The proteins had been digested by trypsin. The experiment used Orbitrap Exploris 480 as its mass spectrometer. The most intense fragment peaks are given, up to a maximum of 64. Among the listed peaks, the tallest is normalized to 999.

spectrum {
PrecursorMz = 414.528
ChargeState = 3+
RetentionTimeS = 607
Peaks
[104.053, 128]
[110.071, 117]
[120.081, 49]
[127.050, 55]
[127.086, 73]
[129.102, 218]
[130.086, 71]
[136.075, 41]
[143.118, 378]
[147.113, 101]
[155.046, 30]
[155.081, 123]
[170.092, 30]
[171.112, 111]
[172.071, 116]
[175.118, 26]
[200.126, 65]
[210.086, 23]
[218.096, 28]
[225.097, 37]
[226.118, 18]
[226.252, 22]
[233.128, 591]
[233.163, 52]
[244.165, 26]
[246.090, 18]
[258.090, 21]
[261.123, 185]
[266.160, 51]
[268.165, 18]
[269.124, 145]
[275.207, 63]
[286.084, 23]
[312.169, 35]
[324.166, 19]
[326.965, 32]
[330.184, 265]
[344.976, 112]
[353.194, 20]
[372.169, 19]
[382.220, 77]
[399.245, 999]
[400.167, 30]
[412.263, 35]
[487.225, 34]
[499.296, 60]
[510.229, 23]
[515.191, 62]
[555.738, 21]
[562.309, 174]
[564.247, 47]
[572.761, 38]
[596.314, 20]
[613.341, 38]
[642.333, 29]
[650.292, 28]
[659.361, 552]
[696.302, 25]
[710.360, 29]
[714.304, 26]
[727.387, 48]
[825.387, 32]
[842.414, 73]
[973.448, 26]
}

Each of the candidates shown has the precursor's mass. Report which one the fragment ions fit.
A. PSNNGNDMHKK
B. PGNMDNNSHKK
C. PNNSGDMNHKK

(B)
Ion types: b and y; matched: 4 for A, 14 for B and 4 for C.

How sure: 99%
Assigned peaks: 147.113 = y1; 275.207 = y2; 412.263 = y3; 499.296 = y4; 613.341 = y5; 727.387 = y6; 842.414 = y7; 973.448 = y8; 487.225 = y8++; 572.761 = y10++; 155.081 = b2; 269.124 = b3; 400.167 = b4; 515.191 = b5; 129.102 = y1-H2O; 130.086 = y1-NH3; 596.314 = y5-NH3; 710.360 = y6-NH3; 825.387 = y7-NH3; 564.247 = y10-NH3++; 127.086 = a2; 372.169 = a4; 353.194 = internal SHK; 104.053 = imm. M; 110.071 = imm. H